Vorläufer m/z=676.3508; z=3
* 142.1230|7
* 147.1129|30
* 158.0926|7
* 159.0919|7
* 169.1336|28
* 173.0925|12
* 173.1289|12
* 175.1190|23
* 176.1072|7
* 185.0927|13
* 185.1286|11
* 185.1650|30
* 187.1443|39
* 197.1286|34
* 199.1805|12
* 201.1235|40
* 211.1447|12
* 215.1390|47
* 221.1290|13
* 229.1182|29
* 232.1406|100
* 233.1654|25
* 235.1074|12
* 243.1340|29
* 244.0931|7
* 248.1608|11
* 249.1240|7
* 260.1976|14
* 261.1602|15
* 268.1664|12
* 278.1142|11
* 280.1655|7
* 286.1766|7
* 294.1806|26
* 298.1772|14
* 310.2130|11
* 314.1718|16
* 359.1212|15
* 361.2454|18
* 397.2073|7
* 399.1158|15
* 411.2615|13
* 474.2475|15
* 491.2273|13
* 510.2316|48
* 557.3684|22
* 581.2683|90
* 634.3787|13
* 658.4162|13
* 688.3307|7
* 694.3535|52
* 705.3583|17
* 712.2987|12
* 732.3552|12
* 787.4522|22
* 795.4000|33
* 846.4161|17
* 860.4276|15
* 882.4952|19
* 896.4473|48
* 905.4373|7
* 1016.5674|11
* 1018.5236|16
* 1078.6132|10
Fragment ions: 232.1406: y2, 581.2683: y5, 694.3535: y6, 896.4473: y8, 510.2316: y4, 215.1390: b2, 187.1443: a2, 197.1286: b2-18, 795.4000: y7, 243.1340: int. IE, 175.1190: y1, 705.3583: b7, 314.1718: int. IEA, 1018.5236: b10, 268.1664: int. ALT-18, 235.1074: int. AY, 278.1142: int. YN, 185.1286: int. AL, 286.1766: int. ALT, 688.3307: b7-17, 158.0926: y1-17
Assignment: LTGGYNVIEALTTLAYDGR
Conf.: 0.99
Elemental formula: C90H143N23O30
Theoretical neutral mass: 2026.0371 Da
Intensity explained: 50%
Bond coverage: 10 of 18
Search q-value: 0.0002
Protein match: Exported protein (VSAL_I1069, B6EIW0)
Protein positions: 129-147
Precursor neutral mass: 2026.031 Da
Residues whose order the peaks leave open: L1-T2, G3-V7, I8-A10, Y16-D17

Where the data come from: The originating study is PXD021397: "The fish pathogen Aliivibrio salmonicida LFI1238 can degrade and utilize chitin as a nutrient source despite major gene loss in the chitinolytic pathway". Sample species: Aliivibrio salmonicida LFI1238. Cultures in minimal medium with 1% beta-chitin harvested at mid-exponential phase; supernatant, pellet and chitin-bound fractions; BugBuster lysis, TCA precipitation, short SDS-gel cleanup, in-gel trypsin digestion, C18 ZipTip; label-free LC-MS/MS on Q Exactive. The sample: strain: LFI1238; medium: minimal medium with 1% beta-chitin as sole carbon source; time: mid-exponential phase. Proteins were digested with trypsin. Peptides were fragmented with HCD and the spectra were recorded on Q Exactive.